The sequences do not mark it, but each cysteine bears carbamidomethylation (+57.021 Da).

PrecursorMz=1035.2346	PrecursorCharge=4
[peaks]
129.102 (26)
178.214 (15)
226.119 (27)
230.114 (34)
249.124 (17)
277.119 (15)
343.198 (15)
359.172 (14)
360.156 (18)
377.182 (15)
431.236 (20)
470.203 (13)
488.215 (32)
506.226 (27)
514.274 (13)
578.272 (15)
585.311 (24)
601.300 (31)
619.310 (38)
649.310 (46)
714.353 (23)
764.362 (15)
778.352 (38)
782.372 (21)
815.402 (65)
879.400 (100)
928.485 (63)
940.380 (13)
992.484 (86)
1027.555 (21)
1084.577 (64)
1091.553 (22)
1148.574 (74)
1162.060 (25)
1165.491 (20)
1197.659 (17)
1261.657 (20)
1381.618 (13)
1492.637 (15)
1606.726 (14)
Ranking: no reliable match
Observed mass: 4136.909 Da

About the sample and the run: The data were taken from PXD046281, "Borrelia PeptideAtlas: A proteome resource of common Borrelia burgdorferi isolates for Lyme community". Species sampled: Borreliella burgdorferi. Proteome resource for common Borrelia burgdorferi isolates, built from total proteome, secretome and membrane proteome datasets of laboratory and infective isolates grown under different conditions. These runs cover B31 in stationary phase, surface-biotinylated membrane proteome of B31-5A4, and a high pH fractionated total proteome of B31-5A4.